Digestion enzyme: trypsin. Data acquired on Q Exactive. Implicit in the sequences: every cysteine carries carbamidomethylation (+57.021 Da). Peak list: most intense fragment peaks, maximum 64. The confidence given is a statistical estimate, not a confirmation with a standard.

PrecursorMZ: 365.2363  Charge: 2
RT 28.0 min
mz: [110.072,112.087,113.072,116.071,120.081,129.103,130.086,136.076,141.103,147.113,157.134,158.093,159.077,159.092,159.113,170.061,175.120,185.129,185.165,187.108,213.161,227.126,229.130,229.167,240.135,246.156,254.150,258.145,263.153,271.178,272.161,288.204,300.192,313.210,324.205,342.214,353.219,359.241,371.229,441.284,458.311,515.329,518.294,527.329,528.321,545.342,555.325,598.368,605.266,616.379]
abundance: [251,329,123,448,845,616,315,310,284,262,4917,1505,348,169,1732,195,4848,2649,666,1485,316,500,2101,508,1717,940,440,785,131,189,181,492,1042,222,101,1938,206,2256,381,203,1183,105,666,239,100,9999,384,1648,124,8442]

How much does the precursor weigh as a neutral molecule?
By the relation M = (m/z − 1.00728) × 2, M is 728.458 Da.

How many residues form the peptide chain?
A total of 7 residues.

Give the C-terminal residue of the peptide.
R, arginine.

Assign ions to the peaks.
y1 +R	175.120
y2 +A	246.156
y3 +L	359.241
y4 +V	458.311
y5 +S	545.342
y6 +A	616.379
b2 +IA	185.129
b3 +S	272.161
b4 +V	371.229
y1-NH3	158.093
y2-NH3	229.130
y3-NH3	342.214
y4-NH3	441.284
y5-H2O	527.329
y5-NH3	528.321
y6-H2O	598.368
b3-H2O	254.150
b4-H2O	353.219
a2	157.134
int(AS)	159.077
int(SV-CO)	159.113
int(VL-CO)	185.165
int(SV)	187.108
int(VL)	213.161
int(ASV-H2O)	240.135
int(ASV)	258.145
int(SVL)	300.192
imm R-NH3	112.087

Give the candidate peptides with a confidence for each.
1) IASVLAR | 99%